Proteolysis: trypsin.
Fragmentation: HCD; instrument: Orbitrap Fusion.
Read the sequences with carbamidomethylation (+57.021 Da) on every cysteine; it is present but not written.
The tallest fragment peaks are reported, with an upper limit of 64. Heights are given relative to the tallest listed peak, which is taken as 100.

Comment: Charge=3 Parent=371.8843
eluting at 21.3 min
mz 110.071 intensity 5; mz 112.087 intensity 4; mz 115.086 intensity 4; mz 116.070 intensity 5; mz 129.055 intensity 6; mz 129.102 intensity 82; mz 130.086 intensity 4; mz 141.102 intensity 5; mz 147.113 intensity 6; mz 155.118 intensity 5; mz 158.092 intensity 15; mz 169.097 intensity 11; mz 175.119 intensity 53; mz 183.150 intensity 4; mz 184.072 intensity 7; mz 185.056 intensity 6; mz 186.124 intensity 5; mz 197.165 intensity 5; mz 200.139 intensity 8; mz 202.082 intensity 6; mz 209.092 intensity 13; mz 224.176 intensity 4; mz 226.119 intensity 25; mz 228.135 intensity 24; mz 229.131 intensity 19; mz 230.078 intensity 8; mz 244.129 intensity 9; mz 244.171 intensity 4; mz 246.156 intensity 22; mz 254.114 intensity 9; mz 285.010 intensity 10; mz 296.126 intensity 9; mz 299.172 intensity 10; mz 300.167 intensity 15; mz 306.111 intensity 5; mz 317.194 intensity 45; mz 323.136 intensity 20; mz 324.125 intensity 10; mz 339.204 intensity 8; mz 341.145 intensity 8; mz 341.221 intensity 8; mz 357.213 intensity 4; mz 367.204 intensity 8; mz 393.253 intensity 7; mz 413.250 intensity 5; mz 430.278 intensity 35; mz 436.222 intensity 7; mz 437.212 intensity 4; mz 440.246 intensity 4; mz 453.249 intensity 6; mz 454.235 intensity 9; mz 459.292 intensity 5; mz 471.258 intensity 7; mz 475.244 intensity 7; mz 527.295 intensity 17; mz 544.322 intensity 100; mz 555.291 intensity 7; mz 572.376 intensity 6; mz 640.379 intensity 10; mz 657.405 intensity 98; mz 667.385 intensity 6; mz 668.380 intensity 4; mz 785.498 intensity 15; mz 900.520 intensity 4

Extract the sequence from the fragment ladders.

Taking the precursor at m/z 371.8843 with its charge of 3+, we get a neutral mass of 1112.631 Da.

Beginning at water plus a proton (19.018), read the y ions from the C-terminus:
y1 175.119: +156.101 = R
y2 246.156: +71.037 = A
y3 317.194: +71.038 = A
y4 430.278: +113.084 = L/I
y5 544.322: +114.044 = N
y6 657.405: +113.083 = L/I
y7 785.498: +128.093 = K
y8 900.520: +115.022 = D
The gap from the last y ion to the whole peptide (MH+) is 213.12, which corresponds to possibly G + R, or N + V

Putting the steps together: [213.12]DKLNLAAR. This is not a full sequence. Leu and Ile weigh the same, so both are written L.

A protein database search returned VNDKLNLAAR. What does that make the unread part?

The gap of 213.12 is VN, calculated 213.111.
Peptide mass: 1112.630 Da (calculated).

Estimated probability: 99%
Fragment assignments:
mz,ion
112.087,R-NH3 immonium
158.092,y1-NH3
175.119,y1
186.124,a2
200.139,LN-CO internal
202.082,ND-CO internal
228.135,LN internal
229.131,y2-NH3
230.078,ND internal
244.129,DK internal
246.156,y2
299.172,NLA internal
300.167,y3-NH3
317.194,y3
341.221,LNL internal
357.213,DKL internal
393.253,y7++
413.250,y4-NH3
430.278,y4
471.258,NDKL internal
527.295,y5-NH3
544.322,y5
640.379,y6-NH3
657.405,y6
785.498,y7
900.520,y8